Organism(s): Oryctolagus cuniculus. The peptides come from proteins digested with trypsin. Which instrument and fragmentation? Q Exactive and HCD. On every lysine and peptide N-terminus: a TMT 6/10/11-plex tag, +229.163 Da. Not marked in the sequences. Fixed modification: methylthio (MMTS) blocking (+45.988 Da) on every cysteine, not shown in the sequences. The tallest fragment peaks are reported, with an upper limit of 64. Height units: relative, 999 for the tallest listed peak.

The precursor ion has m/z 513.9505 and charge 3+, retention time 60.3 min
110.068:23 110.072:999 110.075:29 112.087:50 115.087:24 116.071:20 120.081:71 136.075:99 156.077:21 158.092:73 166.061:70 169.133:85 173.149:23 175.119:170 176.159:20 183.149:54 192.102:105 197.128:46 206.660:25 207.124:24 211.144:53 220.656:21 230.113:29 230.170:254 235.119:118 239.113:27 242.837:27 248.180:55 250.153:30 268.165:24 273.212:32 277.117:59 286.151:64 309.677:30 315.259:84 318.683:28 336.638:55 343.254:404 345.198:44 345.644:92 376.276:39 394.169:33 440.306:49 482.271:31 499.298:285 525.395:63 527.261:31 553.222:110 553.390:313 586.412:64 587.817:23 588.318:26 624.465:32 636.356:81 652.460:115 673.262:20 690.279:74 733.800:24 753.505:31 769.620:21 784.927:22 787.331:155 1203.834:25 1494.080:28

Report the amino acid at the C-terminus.
Arginine, symbol R.

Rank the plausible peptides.
* LPLVTPHTQCR | very strong, 98%

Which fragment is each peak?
{"110.072": "H immonium", "112.087": "R-17 immonium", "158.092": "y1-17", "175.119": "y1", "183.149": "int PL-28", "207.124": "int PH-28", "211.144": "int PL", "230.113": "int TQ", "230.170": "intact tag", "235.119": "int PH", "239.113": "int HT", "277.117": "y4^2", "315.259": "a1", "336.638": "y5-18^2", "343.254": "b1", "345.644": "y5^2", "394.169": "y6^2", "440.306": "b2", "525.395": "a3", "553.222": "y4", "553.390": "b3", "624.465": "a4", "652.460": "b4", "690.279": "y5", "753.505": "b5", "787.331": "y6"}

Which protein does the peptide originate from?
26S proteasome regulatory subunit 4 (PSMC1, G1SQL0), residues 49 to 59.

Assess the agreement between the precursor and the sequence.
Since the calculated m/z is 513.9494, the error works out to +2.1 ppm.